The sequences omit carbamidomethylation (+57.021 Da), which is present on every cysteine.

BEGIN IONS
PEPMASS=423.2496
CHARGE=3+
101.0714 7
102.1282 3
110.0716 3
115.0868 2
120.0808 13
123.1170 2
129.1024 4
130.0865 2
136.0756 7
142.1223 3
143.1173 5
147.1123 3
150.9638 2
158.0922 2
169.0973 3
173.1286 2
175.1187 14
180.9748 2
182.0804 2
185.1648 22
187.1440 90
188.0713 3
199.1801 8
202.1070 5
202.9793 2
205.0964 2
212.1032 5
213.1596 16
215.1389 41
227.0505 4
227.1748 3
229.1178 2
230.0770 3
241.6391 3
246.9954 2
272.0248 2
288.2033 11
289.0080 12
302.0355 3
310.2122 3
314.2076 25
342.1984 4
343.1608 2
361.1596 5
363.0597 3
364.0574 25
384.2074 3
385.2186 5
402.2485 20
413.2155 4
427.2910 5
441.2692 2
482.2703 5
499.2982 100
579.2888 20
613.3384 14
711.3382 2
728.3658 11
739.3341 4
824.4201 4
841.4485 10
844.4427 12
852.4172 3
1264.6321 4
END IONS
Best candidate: TLVLLDNPNIR
How sure: 99%
Modified residues: none; Molecular formula: C56H98N16O17; Theoretical neutral mass: 1266.7296 Da; Matched intensity: 69%; Neutral mass: 1266.727 Da; Order taken from the database: T1-L2
Peak assignments: 158.0922 [y1-NH3] | 175.1187 [y1] | 185.1648 [LV-CO internal] | 187.1440 [a2] | 199.1801 [LL-CO internal] | 212.1032 [NP internal] | 213.1596 [LV internal] | 215.1389 [b2] | 227.1748 [LL internal] | 229.1178 [LD internal] | 230.0770 [DN internal] | 241.6391 [y4-NH3^2] | 288.2033 [y2] | 314.2076 [b3] | 343.1608 [LDN internal] | 385.2186 [y3-NH3] | 402.2485 [y3] | 427.2910 [b4] | 441.2692 [VLLD internal] | 482.2703 [y4-NH3] | 499.2982 [y4] | 613.3384 [y5] | 711.3382 [y6-NH3] | 728.3658 [y6] | 824.4201 [y7-NH3] | 841.4485 [y7]

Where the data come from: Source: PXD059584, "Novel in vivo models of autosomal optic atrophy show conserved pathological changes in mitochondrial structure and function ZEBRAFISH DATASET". organism=Danio rerio. The protein sample was treated with trypsin for digestion. Instrument = Q Exactive. Fragments with a clear isotope pattern were recalculated as singly charged ions.